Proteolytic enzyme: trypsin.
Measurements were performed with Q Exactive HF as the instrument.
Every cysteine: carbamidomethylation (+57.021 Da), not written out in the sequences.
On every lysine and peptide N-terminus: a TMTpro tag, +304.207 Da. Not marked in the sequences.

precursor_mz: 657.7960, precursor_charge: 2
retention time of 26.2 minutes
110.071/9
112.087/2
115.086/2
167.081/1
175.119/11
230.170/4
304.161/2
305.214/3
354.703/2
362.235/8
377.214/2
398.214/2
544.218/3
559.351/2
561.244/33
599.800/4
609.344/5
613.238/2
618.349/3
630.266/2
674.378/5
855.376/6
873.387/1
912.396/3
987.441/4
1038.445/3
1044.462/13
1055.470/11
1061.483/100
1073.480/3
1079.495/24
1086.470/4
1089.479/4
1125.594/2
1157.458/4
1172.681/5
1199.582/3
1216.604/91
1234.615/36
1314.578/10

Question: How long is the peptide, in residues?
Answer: Residue count: 8.

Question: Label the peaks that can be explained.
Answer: y_4 561.244 | y_1 175.119 | parent 1314.578 | b_1 362.235 | y_7-H3PO4 855.376 | y_4-NH3 544.218 | intact tag 305.214 | imm(R-NH3) 112.087 | y_2 304.161 | y_5-H3PO4 630.266 | a_3 559.351

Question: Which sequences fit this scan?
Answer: GPQS[+79.9663]PCER
Conf.: 0.99